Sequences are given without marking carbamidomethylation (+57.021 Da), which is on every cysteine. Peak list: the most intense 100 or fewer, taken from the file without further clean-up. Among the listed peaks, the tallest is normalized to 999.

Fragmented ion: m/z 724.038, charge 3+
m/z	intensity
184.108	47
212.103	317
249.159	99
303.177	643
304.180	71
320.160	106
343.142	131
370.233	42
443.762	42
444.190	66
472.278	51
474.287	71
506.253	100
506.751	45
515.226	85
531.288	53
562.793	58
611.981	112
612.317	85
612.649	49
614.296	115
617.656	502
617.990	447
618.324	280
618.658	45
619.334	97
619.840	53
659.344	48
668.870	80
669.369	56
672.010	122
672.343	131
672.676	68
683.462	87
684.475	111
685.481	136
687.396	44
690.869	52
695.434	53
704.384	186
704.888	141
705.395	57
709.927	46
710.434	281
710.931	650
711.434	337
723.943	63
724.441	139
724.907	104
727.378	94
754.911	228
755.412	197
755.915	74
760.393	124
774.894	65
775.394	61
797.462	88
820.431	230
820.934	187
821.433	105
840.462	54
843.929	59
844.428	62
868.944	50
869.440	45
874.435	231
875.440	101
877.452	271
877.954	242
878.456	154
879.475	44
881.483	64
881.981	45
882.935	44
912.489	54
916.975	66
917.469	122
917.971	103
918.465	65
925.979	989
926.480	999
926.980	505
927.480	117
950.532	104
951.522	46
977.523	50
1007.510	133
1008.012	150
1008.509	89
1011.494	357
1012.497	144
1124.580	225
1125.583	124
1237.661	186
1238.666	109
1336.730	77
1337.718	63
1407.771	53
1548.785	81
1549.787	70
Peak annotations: 303.177 -> y2 +QR | 531.288 -> y4 +LD | 659.344 -> y5 +Q | 760.393 -> y6 +T | 874.435 -> y7 +N | 1011.494 -> y8 +H | 506.253 -> y8^2+ | 1124.580 -> y9 +L | 562.793 -> y9^2+ | 1237.661 -> y10 +L | 1336.730 -> y11 +V | 668.870 -> y11^2+ | 1407.771 -> y12 +A | 704.384 -> y12^2+ | 754.911 -> y13^2+ +T | 877.452 -> y15^2+ +NM | 925.979 -> y16^2+ +P | 617.656 -> y16^3+ | 1007.510 -> y17^2+ +Y | 672.010 -> y17^3+ | 320.160 -> b2 +(+43.01)-LY | 868.944 -> y15-17^2+ | 916.975 -> y16-18^2+ | 917.469 -> y16-17^2+ | 184.108 -> int. PN-28 | 212.103 -> int. PN | 343.142 -> int. PNM | 444.190 -> int. PNMT | 515.226 -> int. PNMTA | 614.296 -> int. PNMTAV | 304.180 -> y2 isotope | 506.751 -> y8^2+ isotope | 617.990 -> y16^3+ isotope | 618.324 -> y16^3+ 2nd isotope | 618.658 -> y16^3+ 3rd isotope | 669.369 -> y11^2+ isotope | 672.343 -> y17^3+ isotope | 672.676 -> y17^3+ 2nd isotope | 704.888 -> y12^2+ isotope | 705.395 -> y12^2+ 2nd isotope | 755.412 -> y13^2+ isotope | 755.915 -> y13^2+ 2nd isotope | 869.440 -> y15-17^2+ isotope | 875.440 -> y7 isotope | 877.954 -> y15^2+ isotope | 878.456 -> y15^2+ 2nd isotope | 917.971 -> y16-17^2+ isotope | 918.465 -> y16-17^2+ 2nd isotope | 926.480 -> y16^2+ isotope | 926.980 -> y16^2+ 2nd isotope | 927.480 -> y16^2+ 3rd isotope | 1008.012 -> y17^2+ isotope | 1008.509 -> y17^2+ 2nd isotope | 1012.497 -> y8 isotope | 1125.583 -> y9 isotope | 1238.666 -> y10 isotope
Putative peptide: (+43.01)-LYPNMTAVLLHNTQLDQR
Confidence: 0.99
Other candidates: none close
Mods: carbamylation on the N-terminus
Calculated mass: 2169.1001 Da
Bond coverage: 14 of 17
Protein match: Polyribonucleotide nucleotidyltransferase 1, mitochondrial (PNPT1, Q8TCS8)
Protein positions: 698-715
Organism: Homo sapiens
Neutral mass: 2169.092 Da

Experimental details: The material is from Homo sapiens. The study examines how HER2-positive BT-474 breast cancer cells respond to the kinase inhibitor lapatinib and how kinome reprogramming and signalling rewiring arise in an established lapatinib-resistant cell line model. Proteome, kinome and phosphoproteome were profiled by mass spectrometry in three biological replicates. Recorded for this sample: strain: BT-474; material: cultured breast cancer cells; extract: full proteome, hydrophilic strong anion exchange fractionation; fraction: 7. Proteins were subjected to digestion with trypsin. Precursors were fragmented using HCD.